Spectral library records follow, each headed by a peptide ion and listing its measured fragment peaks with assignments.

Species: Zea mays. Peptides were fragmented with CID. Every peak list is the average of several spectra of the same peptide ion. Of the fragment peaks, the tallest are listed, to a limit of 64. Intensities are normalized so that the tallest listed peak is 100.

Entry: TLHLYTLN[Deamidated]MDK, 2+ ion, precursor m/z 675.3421
352.191; 40 "b3"
393.174; 20 "y3"
395.171; 8
465.277; 21 "b4"
508.196; 45 "y4"
568.269; 100 "y9²⁺"
621.281; 21 "y5"
624.808; 28 "y10²⁺"
636.295; 13
666.835; 9
678.324; 11
722.328; 38 "y6"
729.385; 18 "b6"
777.352; 9
842.457; 21 "b7"
867.402; 23
885.392; 42 "y7"
886.397; 47 "y7 isotope"
916.433; 11
952.374; 16
957.500; 26 "b8"
965.519; 11
998.475; 96 "y8"
1109.525; 18
1135.533; 15 "y9"
Probability correct: 99%

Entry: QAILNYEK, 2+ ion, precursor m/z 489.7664
250.112; 21 "NY-CO internal"
258.136; 9 "y2-H2O"
276.150; 13 "y2"
278.108; 3 "NY internal"
317.203; 3
340.100; 4
341.215; 3 "ILN internal"
352.157; 4
360.184; 3
379.156; 4
383.148; 3
390.240; 3
391.137; 5
391.193; 11 "LNY internal"
391.203; 9
394.719; 5
404.137; 5
404.172; 4
407.150; 9 "NYE internal"
408.191; 3
408.251; 9 "b4-H2O"
413.246; 4
426.262; 3 "b4"
439.211; 26 "y3"
455.229; 5
459.254; 4
472.212; 3
472.240; 3
473.203; 4
477.327; 3
478.238; 3
480.750; 36 "precursor-H2O²⁺"
494.303; 5
495.294; 6
501.185; 5
502.206; 4
504.269; 3 "ILNY internal"
506.244; 3
518.213; 5
522.294; 40 "b5-H2O"
523.306; 8 "b5-H2O isotope"
536.227; 22 "y4-NH3"
547.206; 4
553.253; 81 "y4"
564.216; 14
601.249; 4
609.307; 4
648.312; 6 "y5-H2O"
649.313; 7 "y5-NH3"
658.360; 7
666.338; 100 "y5"
685.358; 18 "b6-H2O"
686.342; 11 "b6-NH3"
761.420; 4 "y6-H2O"
774.400; 5
779.420; 54 "y6"
786.397; 5
814.397; 12 "b7-H2O"
832.403; 6 "b7"
832.438; 4 "y7-H2O"
850.458; 24 "y7"
851.443; 4
872.455; 4
956.539; 4
Probability correct: 99%

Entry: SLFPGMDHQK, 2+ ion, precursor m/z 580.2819
201.123; 4 "b2"
245.117; 3
254.092; 3
266.157; 3
275.170; 5 "y2"
313.181; 3
329.162; 3
336.146; 3
348.189; 4 "b3"
362.164; 4
370.224; 3
377.763; 3
381.150; 3 "DHQ internal"
388.250; 4
393.128; 3
401.145; 3 "PGMD internal"
404.248; 3
406.680; 17 "y7²⁺"
408.220; 3
412.228; 8 "y3"
418.196; 3
445.233; 3 "b4"
471.708; 3 "y8-NH3²⁺"
480.212; 11 "y8²⁺"
480.720; 6 "y8²⁺ isotope"
498.215; 3 "b9-H2O²⁺"
511.283; 3
522.279; 5
527.248; 4 "y4"
538.195; 6 "PGMDH internal"
540.796; 3
549.755; 4
549.803; 17
555.229; 3
569.204; 3
571.740; 4 "precursor-NH3²⁺"
586.274; 7
638.294; 3
645.245; 3
658.282; 8 "y5"
666.251; 7 "PGMDHQ internal"
684.270; 4
699.364; 4
700.276; 3
715.305; 25 "y6"
717.299; 5
717.323; 4
749.387; 3
775.360; 5
794.342; 6 "y7-H2O"
795.352; 11 "y7-NH3"
801.433; 16
812.362; 100 "y7"
813.304; 6
816.362; 3
817.402; 6
902.481; 22
917.468; 3
941.472; 4
959.432; 16 "y8"
960.419; 5 "y8 isotope"
961.427; 5 "y8 2nd isotope"
1025.551; 7
1138.543; 3
Probability correct: 99%

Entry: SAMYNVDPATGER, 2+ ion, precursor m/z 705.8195
267.111; 9
278.107; 6 "YN internal"
290.111; 13 "b3"
409.147; 7 "MYN internal"
425.179; 8 "a4"
453.171; 9 "b4"
522.195; 5
550.188; 15 "b5-NH3"
561.255; 7 "y10²⁺"
567.214; 12 "b5"
618.262; 6 "y11-NH3²⁺"
621.260; 5
623.241; 6
626.776; 10 "y11²⁺"
630.311; 100 "y6"
635.317; 6
638.289; 6 "a6"
647.325; 11
649.256; 11 "b6-NH3"
666.282; 18 "b6"
697.300; 8 "precursor-NH3²⁺"
745.337; 95 "y7"
781.305; 8 "b7"
844.405; 42 "y8"
877.434; 5
958.444; 64 "y9"
969.415; 6
1094.510; 4
1121.510; 27 "y10"
1209.540; 10
Probability correct: 99%

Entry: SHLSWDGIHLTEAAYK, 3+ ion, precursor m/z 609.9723
215.133; 14
225.093; 20 "b2"
254.148; 18
274.115; 16
338.176; 20 "b3"
352.148; 14
372.690; 14
427.168; 13
436.202; 23
442.217; 13
473.227; 13
531.243; 14
546.224; 13
546.744; 17
551.790; 30 "y10²⁺"
556.228; 16
580.954; 19 "y15³⁺"
581.291; 64 "y5"
590.266; 18
592.284; 21
598.283; 31
604.300; 25 "precursor-NH3³⁺"
624.308; 14 "b11²⁺"
653.304; 20
659.038; 17
659.309; 14
666.283; 19
669.296; 13
672.267; 13
686.408; 14
689.327; 16
696.389; 19
702.341; 17 "y12²⁺"
703.388; 14
711.269; 18
715.835; 18
724.326; 23 "b13²⁺"
728.845; 19
730.348; 18
734.334; 21
735.377; 25
735.861; 34
745.854; 100 "y13²⁺"
751.350; 23
757.366; 14
760.368; 41
763.844; 17
781.383; 15
783.883; 14
793.893; 14 "y14-NH3²⁺"
794.864; 46
795.417; 39 "y7"
796.415; 39 "y7 isotope"
802.400; 56 "y14²⁺"
802.890; 14 "y14²⁺ isotope"
803.417; 15
821.412; 13
859.370; 14
896.419; 25 "b8"
922.457; 16
932.466; 26 "y8"
1001.487; 26
1033.429; 15
1183.559; 13
Probability correct: 99%